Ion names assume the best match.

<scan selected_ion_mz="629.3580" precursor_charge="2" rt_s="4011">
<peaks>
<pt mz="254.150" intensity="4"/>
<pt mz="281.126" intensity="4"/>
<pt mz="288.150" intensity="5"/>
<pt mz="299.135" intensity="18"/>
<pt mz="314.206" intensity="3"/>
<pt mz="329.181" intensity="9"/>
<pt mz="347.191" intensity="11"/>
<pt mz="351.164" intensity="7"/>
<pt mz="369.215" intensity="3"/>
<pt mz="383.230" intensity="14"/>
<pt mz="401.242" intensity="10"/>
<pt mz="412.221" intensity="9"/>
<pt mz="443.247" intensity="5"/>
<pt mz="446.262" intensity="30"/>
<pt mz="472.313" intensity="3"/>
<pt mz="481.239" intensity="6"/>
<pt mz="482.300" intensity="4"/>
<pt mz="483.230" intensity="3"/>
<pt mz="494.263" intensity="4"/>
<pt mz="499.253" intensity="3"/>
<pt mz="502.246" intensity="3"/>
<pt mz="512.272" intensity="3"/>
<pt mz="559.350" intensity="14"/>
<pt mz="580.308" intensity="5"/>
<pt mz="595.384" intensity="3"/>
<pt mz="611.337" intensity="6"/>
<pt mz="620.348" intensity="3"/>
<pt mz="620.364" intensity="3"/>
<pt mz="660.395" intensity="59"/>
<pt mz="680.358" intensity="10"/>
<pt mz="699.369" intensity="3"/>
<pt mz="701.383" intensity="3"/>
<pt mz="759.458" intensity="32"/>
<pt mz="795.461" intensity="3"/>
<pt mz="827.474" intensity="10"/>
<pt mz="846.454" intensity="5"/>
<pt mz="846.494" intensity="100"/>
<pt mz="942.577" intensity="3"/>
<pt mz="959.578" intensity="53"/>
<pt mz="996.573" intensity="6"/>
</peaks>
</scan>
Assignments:
- 281.126: b3-H2O
- 299.135: b3
- 314.206: internal VTI
- 329.181: y3-H2O
- 347.191: y3
- 401.242: internal LSVT
- 412.221: b4
- 446.262: y4
- 481.239: b5-H2O
- 499.253: b5
- 559.350: y5
- 580.308: b6-H2O
- 620.348: parent-H2O^2
- 660.395: y6
- 699.369: b7
- 759.458: y7
- 846.494: y8
- 959.578: y9
Suggested sequence: [+42.0106]-AGQLSVTIVEAK [99%]
Mods: acetylation on the N-terminus
Calculated monoisotopic mass: 1256.6976 Da
Precursor mass error: +3.0 ppm
Backbone bonds with an ion: 7 of 11
Order taken from the database: A1-Q3, E10-K12

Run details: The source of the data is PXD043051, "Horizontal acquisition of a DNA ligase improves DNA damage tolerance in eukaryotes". Derived from Adineta vaga. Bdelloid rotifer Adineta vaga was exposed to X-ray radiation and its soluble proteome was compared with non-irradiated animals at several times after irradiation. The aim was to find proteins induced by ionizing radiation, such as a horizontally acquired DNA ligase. Experimental condition: material: whole animal soluble protein extract. The enzyme used for digestion was trypsin. MS used: timsTOF Pro.